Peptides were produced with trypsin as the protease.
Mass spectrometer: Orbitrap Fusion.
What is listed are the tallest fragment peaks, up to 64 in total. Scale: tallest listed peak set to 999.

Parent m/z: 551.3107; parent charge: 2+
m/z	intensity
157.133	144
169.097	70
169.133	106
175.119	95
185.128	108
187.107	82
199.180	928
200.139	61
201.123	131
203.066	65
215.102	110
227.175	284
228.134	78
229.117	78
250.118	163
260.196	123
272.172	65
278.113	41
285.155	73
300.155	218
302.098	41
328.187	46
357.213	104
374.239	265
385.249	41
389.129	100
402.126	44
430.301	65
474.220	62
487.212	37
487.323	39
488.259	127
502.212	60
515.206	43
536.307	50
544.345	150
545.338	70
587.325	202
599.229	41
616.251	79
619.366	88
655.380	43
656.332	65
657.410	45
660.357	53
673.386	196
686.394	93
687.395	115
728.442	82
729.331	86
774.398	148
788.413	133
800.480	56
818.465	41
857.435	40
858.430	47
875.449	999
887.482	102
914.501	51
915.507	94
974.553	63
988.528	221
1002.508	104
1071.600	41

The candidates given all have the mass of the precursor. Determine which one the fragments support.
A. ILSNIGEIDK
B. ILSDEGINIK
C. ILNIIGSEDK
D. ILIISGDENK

The peptide is ILSDEGINIK (B). Tally of matched b and y ions: 4 for A, 9 for B, 3 for C and 3 for D.

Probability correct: 99%
Fragment matches:
199.180,a2
200.139,internal IN-CO
201.123,internal LS
203.066,internal SD
227.175,b2
228.134,internal IN
260.196,y2
285.155,internal GIN
302.098,internal DEG
357.213,y3-NH3
374.239,y3
389.129,internal SDEG
487.323,y4
544.345,y5
655.380,y6-H2O
673.386,y6
788.413,y7
857.435,y8-H2O
875.449,y8
988.528,y9
Likely interfering peptide: ALDLVVGQQR, 2+, precursor 549.82. Ions: y1 175.119, b2 185.128, b3 300.155, y4 488.259, y5 587.325, y6 686.394, y8 914.501